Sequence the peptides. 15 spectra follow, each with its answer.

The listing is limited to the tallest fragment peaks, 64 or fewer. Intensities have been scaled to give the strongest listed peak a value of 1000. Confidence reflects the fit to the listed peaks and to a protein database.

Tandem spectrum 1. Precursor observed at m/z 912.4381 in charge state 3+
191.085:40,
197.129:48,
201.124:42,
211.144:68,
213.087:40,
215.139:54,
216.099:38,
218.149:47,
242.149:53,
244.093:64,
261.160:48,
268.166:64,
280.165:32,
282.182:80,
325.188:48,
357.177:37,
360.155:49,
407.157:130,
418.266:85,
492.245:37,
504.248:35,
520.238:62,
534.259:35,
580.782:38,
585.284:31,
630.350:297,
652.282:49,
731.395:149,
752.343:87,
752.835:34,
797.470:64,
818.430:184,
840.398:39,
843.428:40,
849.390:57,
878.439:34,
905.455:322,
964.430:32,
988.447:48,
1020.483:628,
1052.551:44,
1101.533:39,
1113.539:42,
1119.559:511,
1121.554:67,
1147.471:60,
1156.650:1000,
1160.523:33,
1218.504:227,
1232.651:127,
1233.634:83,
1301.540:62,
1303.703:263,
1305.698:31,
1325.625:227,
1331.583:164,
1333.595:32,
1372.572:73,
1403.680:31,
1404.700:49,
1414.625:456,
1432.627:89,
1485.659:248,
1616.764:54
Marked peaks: y10 (1020.483), y11 (1119.559), b12-H2O (1414.625), y9 (905.455), y6 (630.350), b13-H2O (1485.659), b10 (1218.504), y8 (818.430), b11 (1331.583), y7 (731.395), y12 (1232.651), b12 (1432.627), b13²⁺ (752.343), y4 (418.266), b9 (1147.471), b14 (1616.764), internal LT (215.139), y14 (1404.700), internal LT-H2O (197.129), y2 (218.149), a2 (201.124), internal PD (213.087), y11-H2O (1101.533)
Peptide call: LDNLHSC[+57.0215]FC[+57.0215]ALTALVDSSTPDSLAK
Assignment confidence: near certain, 99%
Other possibilities: none
Theoretical neutral mass: 2734.2942 Da
Backbone bonds with an ion: 13 of 24
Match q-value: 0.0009

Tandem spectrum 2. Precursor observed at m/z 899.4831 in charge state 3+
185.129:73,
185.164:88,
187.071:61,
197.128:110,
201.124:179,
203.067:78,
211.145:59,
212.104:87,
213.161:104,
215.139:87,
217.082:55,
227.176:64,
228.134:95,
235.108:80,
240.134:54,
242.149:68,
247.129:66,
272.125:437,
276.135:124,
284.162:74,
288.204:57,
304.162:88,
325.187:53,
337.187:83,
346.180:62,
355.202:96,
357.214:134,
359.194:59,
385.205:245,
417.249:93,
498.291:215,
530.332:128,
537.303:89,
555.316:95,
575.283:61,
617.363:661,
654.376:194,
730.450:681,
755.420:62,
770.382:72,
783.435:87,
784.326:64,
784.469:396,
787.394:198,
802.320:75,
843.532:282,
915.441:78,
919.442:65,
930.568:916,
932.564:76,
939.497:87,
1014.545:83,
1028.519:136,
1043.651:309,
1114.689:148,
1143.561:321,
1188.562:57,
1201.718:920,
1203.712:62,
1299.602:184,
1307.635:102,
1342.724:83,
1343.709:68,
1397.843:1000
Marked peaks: y13 (1397.843), y11 (1201.718), y8 (930.568), y6 (730.450), y5 (617.363), b3 (272.125), y9 (1043.651), y7 (843.532), b4 (385.205), b5 (498.291), b7 (654.376), b13 (1299.602), internal LS (201.124), y10 (1114.689), y6-NH3²⁺ (357.214), y4 (530.332), internal PV (197.128), internal VI (213.161), internal PVSA (355.202), b6 (555.316), y3 (417.249), b6-H2O (537.303), y2 (304.162), internal VI-CO (185.164), b8 (783.435), internal PVS (284.162), internal AL (185.129), internal IL (227.176), internal SALS (359.194), internal ES (217.082), internal QPV (325.187)
Peptide call: GDVILGVEDESGQPVSALSILSLLER
Assignment confidence: near certain, 99%
Other possibilities: none
Theoretical neutral mass: 2695.4280 Da
Backbone bonds with an ion: 17 of 25
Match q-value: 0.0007

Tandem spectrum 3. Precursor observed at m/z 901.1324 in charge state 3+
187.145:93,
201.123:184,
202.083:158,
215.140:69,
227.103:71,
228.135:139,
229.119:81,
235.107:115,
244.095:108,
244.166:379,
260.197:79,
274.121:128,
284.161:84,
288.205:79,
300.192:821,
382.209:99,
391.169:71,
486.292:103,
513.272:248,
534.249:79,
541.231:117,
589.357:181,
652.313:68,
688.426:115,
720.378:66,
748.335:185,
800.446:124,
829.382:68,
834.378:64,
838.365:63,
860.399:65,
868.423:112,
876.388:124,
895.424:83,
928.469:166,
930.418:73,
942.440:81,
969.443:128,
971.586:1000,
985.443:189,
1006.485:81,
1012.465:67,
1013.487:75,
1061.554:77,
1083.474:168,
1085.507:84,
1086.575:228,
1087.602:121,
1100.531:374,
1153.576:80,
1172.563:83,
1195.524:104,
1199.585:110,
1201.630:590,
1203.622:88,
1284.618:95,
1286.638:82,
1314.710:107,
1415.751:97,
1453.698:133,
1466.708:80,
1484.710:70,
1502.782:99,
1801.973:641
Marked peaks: y9 (971.586), y11 (1201.630), b11 (1100.531), b5 (513.272), y5 (589.357), b11-NH3 (1083.474), b9 (928.469), y6 (688.426), b12 (1199.585), y12 (1314.710), y9²⁺ (486.292), y14 (1502.782), y13 (1415.751), y3²⁺ (187.145), internal PSV (284.161), b13 (1286.638), y2 (260.197)
Peptide call: VAVQDTSNLGDVSTLDDPSVVSEIIK
Assignment confidence: very likely, 90%
Other possibilities: none
Theoretical neutral mass: 2700.3705 Da
Backbone bonds with an ion: 12 of 25
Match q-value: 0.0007

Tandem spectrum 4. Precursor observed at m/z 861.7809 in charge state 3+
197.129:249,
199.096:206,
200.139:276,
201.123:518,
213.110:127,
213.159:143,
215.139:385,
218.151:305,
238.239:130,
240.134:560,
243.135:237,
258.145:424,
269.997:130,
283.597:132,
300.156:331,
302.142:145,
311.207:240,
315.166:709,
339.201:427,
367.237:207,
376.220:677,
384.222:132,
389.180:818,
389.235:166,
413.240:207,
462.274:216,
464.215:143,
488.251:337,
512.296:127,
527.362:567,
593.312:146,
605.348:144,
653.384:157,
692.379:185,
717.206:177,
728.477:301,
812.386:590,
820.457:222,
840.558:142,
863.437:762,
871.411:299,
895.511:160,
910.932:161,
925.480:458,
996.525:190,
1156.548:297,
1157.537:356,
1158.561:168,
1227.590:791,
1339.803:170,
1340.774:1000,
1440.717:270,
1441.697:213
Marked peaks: y10 (1227.590), internal TGGV (315.166), y3 (376.220), y6 (812.386), y7 (925.480), y2-NH3 (258.145), a2 (215.139), b3 (300.156), y16-H2O²⁺ (871.411), y9 (1156.548), y13 (1440.717), b2 (243.135), b4 (413.240), y8 (996.525), b10 (895.511)
Peptide call: EIGLVGAALAFTGGVAC[+57.0215]ALC[+57.0215]YLTQK
Assignment confidence: very likely, 90%
Other possibilities: none
Theoretical neutral mass: 2582.3237 Da
Backbone bonds with an ion: 11 of 24
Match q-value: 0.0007

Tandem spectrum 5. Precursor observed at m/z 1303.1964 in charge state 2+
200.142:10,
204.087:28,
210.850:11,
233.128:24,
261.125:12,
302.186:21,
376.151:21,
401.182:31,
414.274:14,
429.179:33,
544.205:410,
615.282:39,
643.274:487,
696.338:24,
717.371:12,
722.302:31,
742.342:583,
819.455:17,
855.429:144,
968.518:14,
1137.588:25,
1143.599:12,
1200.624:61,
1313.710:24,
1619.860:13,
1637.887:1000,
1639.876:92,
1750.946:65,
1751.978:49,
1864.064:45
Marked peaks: y17 (1637.887), b7 (742.342), b6 (643.274), b5 (544.205), b8 (855.429), y12 (1200.624), y19 (1864.064), a6 (615.282), b4 (429.179), a4 (401.182), y13 (1313.710), internal PY-CO (233.128), internal PYD (376.151), y17²⁺ (819.455), y4 (414.274), b9 (968.518), y17-H2O (1619.860), y11 (1143.599), internal PY (261.125), y7 (717.371)
Peptide call: [-17.0265]-QGPYDVVLLPGGLLGAQNLSESPAVK
Assignment confidence: very likely, 90%
Other possibilities: none
Theoretical neutral mass: 2604.3799 Da
Backbone bonds with an ion: 11 of 25
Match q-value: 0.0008

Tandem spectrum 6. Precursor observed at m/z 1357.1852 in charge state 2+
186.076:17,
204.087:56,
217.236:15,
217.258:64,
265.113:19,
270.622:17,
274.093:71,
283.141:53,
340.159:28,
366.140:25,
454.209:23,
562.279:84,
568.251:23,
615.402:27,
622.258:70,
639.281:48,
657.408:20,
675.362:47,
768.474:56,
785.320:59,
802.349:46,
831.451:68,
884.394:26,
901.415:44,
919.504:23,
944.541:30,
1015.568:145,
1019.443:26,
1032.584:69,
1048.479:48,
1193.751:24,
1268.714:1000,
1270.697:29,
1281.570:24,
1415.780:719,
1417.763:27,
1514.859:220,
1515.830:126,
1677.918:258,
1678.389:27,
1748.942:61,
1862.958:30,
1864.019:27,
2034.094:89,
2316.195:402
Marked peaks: y13 (1268.714), y14 (1415.780), y23 (2316.195), y16 (1677.918), y15 (1514.859), y10 (1015.568), y20 (2034.094), y5 (562.279), y8 (831.451), y17 (1748.942), internal PGQ (283.141), y6 (675.362), y9 (944.541), y18 (1862.958), internal PGQG (340.159), b12-NH3 (1281.570), internal PGQGNN (568.251)
Peptide call: SFYPGQGNNAYVFPGVALGVIAC[+57.0215]GVR
Assignment confidence: near certain, 99%
Other possibilities: none
Theoretical neutral mass: 2712.3482 Da
Backbone bonds with an ion: 13 of 25
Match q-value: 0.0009

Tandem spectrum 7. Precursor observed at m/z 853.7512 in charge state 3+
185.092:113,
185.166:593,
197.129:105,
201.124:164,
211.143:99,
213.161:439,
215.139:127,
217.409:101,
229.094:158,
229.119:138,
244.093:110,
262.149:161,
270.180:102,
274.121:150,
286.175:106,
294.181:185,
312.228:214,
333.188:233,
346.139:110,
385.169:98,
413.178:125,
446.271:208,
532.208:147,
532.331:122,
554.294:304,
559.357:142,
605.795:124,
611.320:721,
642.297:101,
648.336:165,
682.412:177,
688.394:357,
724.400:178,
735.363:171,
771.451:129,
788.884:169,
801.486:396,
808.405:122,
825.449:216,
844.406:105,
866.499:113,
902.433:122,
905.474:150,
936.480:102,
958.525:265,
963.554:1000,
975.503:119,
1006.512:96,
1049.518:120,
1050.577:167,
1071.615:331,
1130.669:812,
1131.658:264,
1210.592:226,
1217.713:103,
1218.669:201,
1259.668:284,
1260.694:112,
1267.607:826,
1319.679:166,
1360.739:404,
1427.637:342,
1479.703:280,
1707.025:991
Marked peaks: y11 (1267.607), y5 (611.320), a2 (185.166), b2 (213.161), y12 (1427.637), y4 (554.294), y10 (1210.592), y7 (825.449), b3 (312.228), y2 (294.181), y6 (724.400), y10²⁺ (605.795), y8-NH3 (936.480)
Peptide call: LVVVDFTATWC[+57.0215]GPC[+57.0215]QTIGPYFK
Assignment confidence: very likely, 90%
Other possibilities: none
Theoretical neutral mass: 2558.2338 Da
Backbone bonds with an ion: 10 of 21
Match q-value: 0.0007

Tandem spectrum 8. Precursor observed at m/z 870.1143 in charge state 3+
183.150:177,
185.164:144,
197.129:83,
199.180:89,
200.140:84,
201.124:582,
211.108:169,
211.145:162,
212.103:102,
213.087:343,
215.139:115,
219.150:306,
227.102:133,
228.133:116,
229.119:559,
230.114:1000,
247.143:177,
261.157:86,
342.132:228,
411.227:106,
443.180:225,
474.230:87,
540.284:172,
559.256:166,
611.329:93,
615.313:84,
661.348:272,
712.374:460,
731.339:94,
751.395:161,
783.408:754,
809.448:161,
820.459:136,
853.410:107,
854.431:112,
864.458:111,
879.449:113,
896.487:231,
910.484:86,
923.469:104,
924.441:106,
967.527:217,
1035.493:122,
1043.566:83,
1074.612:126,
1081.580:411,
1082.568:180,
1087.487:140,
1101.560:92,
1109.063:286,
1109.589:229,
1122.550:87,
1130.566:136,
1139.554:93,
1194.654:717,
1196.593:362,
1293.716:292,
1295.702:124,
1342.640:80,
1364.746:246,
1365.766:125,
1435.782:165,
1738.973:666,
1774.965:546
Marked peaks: y7 (783.408), y11 (1194.654), a2 (201.124), b2 (229.119), y17 (1774.965), y6 (712.374), y10 (1081.580), internal PD (213.087), y12 (1293.716), y21²⁺ (1109.063), y13 (1364.746), y8 (896.487), y9 (967.527), y4 (540.284), b2-H2O (211.108), y14 (1435.782), internal PE (227.102), internal LN (228.133), y8-NH3 (879.449), y5 (611.329), internal LN-CO (200.140)
Peptide call: EVYPDETPELAAVLNALATAHVER
Assignment confidence: near certain, 99%
Other possibilities: none
Theoretical neutral mass: 2607.3180 Da
Backbone bonds with an ion: 14 of 23
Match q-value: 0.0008

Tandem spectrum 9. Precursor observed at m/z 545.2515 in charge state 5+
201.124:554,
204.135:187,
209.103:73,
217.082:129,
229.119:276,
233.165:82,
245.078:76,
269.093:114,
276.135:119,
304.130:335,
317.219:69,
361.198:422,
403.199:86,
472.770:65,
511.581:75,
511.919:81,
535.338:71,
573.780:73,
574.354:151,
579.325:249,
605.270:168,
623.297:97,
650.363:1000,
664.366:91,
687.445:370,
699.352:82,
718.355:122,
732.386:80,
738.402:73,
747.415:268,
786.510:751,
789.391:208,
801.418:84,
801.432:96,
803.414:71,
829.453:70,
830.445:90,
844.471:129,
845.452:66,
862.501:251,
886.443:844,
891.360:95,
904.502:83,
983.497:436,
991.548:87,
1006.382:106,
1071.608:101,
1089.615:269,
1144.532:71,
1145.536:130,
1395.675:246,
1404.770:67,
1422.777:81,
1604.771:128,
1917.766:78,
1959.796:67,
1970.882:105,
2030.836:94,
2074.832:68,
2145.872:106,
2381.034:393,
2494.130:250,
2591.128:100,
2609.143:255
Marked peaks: a2 (201.124), y21 (2381.034), b2 (229.119), y23 (2609.143), y22 (2494.130), y12 (1395.675), y2 (204.135), y17 (1970.882), y23-H2O (2591.128), y7 (801.432), y6 (664.366), y13³⁺+i (511.919), y13³⁺ (511.581), y3 (317.219)
Peptide call: LDLSDHAHDDAHGFQFDHEAFLGK
Assignment confidence: very likely, 90%
Other possibilities: none
Theoretical neutral mass: 2721.2208 Da
Backbone bonds with an ion: 10 of 23
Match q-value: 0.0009

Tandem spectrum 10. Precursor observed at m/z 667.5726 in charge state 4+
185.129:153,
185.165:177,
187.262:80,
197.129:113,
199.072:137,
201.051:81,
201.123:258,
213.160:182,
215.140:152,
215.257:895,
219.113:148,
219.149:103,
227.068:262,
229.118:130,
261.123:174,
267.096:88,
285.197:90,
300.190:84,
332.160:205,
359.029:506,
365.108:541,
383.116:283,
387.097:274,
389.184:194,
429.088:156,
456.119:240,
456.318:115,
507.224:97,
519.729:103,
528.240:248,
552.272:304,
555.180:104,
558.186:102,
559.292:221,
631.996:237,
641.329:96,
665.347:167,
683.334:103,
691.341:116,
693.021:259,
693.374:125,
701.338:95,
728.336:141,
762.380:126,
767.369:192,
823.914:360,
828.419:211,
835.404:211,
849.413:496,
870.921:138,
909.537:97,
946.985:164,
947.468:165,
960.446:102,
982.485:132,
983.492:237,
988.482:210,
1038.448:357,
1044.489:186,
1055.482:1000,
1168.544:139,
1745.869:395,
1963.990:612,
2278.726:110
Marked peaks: y9 (1055.482), y17 (1963.990), y15 (1745.869), y14²⁺ (823.914), y9-NH3 (1038.448), b3-H2O (387.097), b2-H2O (227.068), y18³⁺ (693.021), y9²⁺ (528.240), y13²⁺ (767.369), y16²⁺ (946.985), y10 (1168.544), y17²⁺ (982.485), y9-NH3²⁺ (519.729), y11²⁺ (641.329), y12-NH3²⁺ (701.338), internal SVL (300.190)
Peptide call: EDC[+57.0215]SVLAFVLDHLLPHTQNSEDK
Assignment confidence: very likely, 90%
Other possibilities: none
Theoretical neutral mass: 2666.2646 Da
Backbone bonds with an ion: 9 of 22
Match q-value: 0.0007

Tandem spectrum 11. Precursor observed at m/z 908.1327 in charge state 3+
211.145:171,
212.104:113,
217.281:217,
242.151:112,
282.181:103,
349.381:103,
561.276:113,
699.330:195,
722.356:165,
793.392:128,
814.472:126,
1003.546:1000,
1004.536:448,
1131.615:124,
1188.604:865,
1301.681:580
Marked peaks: y8 (1003.546), y10 (1188.604), y11 (1301.681), b7-H2O (699.330), y5 (722.356), y6 (793.392), internal PLA (282.181)
Peptide call: QDATSTIGYIASNVIGQPLAWDFVR
Assignment confidence: very likely, 90%
Other possibilities: none
Theoretical neutral mass: 2721.3762 Da
Backbone bonds with an ion: 5 of 24
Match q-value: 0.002

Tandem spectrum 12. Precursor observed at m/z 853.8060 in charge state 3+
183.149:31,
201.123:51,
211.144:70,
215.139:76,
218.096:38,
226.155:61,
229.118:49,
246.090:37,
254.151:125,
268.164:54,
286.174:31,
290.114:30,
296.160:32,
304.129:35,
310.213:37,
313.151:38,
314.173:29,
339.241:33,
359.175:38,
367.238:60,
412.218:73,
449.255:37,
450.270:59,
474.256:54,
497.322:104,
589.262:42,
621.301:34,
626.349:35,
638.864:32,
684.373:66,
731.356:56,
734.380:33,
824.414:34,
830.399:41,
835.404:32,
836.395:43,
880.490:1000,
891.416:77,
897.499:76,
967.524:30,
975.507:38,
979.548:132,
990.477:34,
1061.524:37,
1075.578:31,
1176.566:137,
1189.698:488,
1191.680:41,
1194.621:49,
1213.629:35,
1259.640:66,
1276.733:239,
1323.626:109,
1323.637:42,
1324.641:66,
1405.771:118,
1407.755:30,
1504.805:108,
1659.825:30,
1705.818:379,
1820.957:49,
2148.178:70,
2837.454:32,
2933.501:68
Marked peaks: y8 (880.490), y11 (1189.698), y12 (1276.733), y9 (979.548), internal PGV (254.151), y13 (1405.771), internal LT (215.139), b5 (412.218), y21 (2148.178), internal PL (211.144), y6 (684.373), internal IS (201.123), y18 (1820.957), internal VE (229.118), b4 (313.151), internal PLV (310.213), b7 (626.349), internal PVHSEA (621.301), internal EAI-H2O (296.160), y12²⁺ (638.864), internal PL-CO (183.149), y19²⁺ (967.524), internal EAI (314.173)
Peptide call: ASPGVLTISSAAVESPLVPVHSEAIK
Assignment confidence: very likely, 90%
Other possibilities: none
Theoretical neutral mass: 2558.3956 Da
Backbone bonds with an ion: 10 of 25
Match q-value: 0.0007

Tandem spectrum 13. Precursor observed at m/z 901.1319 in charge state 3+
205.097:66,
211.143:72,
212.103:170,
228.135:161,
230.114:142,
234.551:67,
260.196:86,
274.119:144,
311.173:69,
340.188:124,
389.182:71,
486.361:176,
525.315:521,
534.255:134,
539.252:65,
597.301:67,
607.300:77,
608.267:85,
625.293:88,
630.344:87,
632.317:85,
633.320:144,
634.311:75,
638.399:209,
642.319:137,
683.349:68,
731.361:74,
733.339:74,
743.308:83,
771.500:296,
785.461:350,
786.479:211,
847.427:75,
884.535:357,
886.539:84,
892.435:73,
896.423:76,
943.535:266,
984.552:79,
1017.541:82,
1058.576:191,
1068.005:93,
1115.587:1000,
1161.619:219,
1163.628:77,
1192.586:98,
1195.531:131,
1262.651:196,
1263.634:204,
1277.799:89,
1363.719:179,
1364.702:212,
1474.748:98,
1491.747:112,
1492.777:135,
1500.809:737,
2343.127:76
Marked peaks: y11 (1115.587), y7 (771.500), y9 (943.535), y12 (1262.651), y10 (1058.576), y13 (1363.719), y4 (486.361), b6 (642.319), y14 (1491.747), y22-H2O²⁺ (1192.586), y14-NH3 (1474.748), b6-NH3 (625.293), y2 (260.196), y8 (886.539), internal NPV (311.173)
Peptide call: VSLNNNPVSWVQTFGDGDGLDLLLK
Assignment confidence: very likely, 90%
Other possibilities: none
Theoretical neutral mass: 2700.3759 Da
Backbone bonds with an ion: 11 of 24
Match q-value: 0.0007

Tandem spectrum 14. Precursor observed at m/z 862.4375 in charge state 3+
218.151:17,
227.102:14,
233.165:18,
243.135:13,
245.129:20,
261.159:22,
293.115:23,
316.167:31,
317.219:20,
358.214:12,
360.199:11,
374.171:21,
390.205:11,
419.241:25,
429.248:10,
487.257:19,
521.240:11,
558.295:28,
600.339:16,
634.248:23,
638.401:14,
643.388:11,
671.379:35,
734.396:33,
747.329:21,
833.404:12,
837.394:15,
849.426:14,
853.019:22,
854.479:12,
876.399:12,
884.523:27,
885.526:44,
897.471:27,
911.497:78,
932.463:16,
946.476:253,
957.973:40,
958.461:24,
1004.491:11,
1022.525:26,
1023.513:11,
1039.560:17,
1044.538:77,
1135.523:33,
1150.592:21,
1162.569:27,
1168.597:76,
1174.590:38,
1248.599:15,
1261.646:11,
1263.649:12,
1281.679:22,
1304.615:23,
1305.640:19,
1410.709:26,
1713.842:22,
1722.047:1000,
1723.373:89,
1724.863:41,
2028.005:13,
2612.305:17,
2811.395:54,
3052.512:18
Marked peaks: y9 (911.497), b9 (1044.538), y11 (1168.597), y17²⁺ (957.973), b6 (671.379), b3 (316.167), b5 (558.295), b8 (897.471), y10-NH3 (1022.525), y13 (1410.709), b11 (1304.615), y12 (1281.679), b15-H2O (1713.842), y11-H2O (1150.592), internal PEF (374.171), y3 (317.219), internal PFIE (487.257), y10 (1039.560), y2 (218.151), internal PFIEL (600.339), y6 (638.401), y18 (2028.005), y12-H2O (1263.649), y8 (854.479), internal PFI (358.214), internal FIE (390.205), b4 (429.248)
Peptide call: APFIELPEFMEIEQGTDAHIVAK
Assignment confidence: near certain, 99%
Other possibilities: none
Theoretical neutral mass: 2584.2883 Da
Backbone bonds with an ion: 15 of 22
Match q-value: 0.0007

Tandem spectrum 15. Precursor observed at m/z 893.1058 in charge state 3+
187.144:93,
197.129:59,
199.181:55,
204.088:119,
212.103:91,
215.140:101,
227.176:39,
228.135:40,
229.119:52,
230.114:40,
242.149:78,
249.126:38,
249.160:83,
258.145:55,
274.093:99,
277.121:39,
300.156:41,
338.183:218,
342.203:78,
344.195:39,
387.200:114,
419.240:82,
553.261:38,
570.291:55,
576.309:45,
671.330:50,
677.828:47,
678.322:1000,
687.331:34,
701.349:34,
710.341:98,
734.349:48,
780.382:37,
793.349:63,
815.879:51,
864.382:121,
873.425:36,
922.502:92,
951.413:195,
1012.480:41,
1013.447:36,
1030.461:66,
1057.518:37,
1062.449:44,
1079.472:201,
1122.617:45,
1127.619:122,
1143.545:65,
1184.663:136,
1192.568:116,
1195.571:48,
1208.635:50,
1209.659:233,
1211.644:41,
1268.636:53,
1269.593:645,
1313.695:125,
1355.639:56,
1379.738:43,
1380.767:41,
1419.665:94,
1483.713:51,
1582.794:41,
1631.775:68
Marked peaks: y6 (678.322), y2 (338.183), y10 (1079.472), y9 (951.413), y8 (864.382), y11 (1192.568), b10 (1030.461), b11 (1143.545), y7 (793.349), b13-NH3 (1355.639), b6 (570.291), y10-NH3 (1062.449), b3 (228.135), b6-NH3 (553.261), b10-NH3 (1013.447)
Peptide call: GAVDNLC[+57.0215]QTALQTLIQSADPGADYR
Assignment confidence: very likely, 90%
Other possibilities: none
Theoretical neutral mass: 2676.2813 Da
Backbone bonds with an ion: 11 of 24
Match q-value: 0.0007

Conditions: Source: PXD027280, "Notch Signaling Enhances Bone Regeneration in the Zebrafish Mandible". Sample source (organism): Danio rerio. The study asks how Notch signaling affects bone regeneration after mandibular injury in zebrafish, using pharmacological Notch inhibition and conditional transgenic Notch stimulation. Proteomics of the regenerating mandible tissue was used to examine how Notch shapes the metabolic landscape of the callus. Digested with trypsin. The instrument was Q Exactive HF. These are deconvoluted peaks, so an ion of higher charge, the precursor included, can appear at its 1+ m/z.